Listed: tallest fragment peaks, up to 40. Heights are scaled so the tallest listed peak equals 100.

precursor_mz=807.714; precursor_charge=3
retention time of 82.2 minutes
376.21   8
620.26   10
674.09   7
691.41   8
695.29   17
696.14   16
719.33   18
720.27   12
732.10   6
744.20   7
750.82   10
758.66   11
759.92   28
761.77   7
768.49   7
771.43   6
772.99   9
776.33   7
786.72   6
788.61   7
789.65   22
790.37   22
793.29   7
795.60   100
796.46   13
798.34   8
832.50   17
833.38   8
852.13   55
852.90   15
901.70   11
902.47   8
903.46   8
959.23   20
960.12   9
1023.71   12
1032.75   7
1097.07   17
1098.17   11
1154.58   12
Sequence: IDFEDVIAEPEGTHSFDGIW(ox)K
Confidence: about even, 45%
Other possibilities: IDFEDVIAEPEGTH(ox)SFDGIWK [less likely, 15%]; IDFEDVIAEP(ox)EGTHSFDGIWK [less likely, 10%]; none of these [less likely, 30%]
The peaks do not settle the modification site.
Precursor neutral mass: 2420.120 Da
Interpreted peaks (first sequence):
y12^2	695.29
y13^2 +E	759.92
y14^2 +A	795.60
y15^2 +I	852.13
y16^2 +V	901.70
y17^2 +D	959.23
y18^2 +E	1023.71
y19^2 +F	1097.07
y20^2 +D	1154.58
b3 +IDF	376.21
b5 +ED	620.26
b6 +V	719.33
b7 +I	832.50
b8 +A	903.46
b9 +E	1032.75
y13-H2O^2	750.82
b14-H2O^2	768.49
a6	691.41
b7 13C	833.38

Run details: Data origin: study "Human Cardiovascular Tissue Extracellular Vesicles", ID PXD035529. Tissue enzymatic digestion, serial (ultra)centrifugation, iodixanol density-gradient EV isolation; peptides on Easy-nLC1000 with C18 trap and EASY-Spray column, 90 min gradient, Orbitrap Fusion Lumos, CID ion-trap MS/MS, iodixanol mass excluded. Sample details: organism: Homo sapiens; material: carotid artery tissue extracellular vesicles. enzyme=trypsin. The peptide ions were fragmented by CID; the mass spectrometer was Orbitrap Fusion Lumos. Fragment m/z values are accurate only to about 0.5.